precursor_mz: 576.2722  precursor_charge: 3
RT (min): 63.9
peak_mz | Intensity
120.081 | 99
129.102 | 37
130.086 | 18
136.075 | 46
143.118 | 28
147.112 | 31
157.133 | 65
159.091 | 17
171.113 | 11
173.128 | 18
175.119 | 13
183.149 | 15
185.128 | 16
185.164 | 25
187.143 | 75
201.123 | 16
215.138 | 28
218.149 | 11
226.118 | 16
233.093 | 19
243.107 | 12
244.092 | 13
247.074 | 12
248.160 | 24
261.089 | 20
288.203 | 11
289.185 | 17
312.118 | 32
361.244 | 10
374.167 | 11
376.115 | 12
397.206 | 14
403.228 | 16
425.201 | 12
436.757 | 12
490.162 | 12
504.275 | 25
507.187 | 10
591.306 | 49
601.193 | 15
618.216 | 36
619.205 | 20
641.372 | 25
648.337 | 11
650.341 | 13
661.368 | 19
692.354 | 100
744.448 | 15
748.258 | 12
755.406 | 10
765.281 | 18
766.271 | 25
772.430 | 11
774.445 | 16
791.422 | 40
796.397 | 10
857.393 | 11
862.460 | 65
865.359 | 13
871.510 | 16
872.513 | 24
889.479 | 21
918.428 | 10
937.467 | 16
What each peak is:
m/z 692.354: y7
m/z 120.081: immonium F
m/z 862.460: y9
m/z 591.306: y6
m/z 791.422: y8
m/z 129.102: y1-H2O
m/z 147.112: y1
m/z 504.275: y5
m/z 766.271: b6
m/z 619.205: b5
m/z 130.086: y1-NH3
m/z 289.185: y3
m/z 403.228: y4
m/z 201.123: y2-NH3
m/z 601.193: b5-H2O
m/z 748.258: b6-H2O
m/z 247.074: b2
m/z 490.162: b4
m/z 376.115: b3
m/z 374.167: STNA internal
m/z 218.149: y2
Interpretation: MDENEFVAVTSTNAAK (95%)
Modified residues: none | Precursor error: +3.9 ppm | Explained intensity: 43% | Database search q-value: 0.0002 | Source protein: Dihydropyrimidinase-related protein 4 (DPYSL4, O14531) | Organism: Homo sapiens | Precursor neutral mass: 1725.795 Da | Residues whose order the peaks leave open: M1-D2

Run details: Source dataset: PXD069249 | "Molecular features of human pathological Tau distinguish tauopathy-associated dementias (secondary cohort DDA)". The sample analysed here came from Homo sapiens. Experimental condition: material: brain tissue, Brodmann area 39; extract: sarkosyl-insoluble fraction; clinical group: progressive supranuclear palsy. Digestion of the proteins employed trypsin. Instrument: Q Exactive HF, HCD.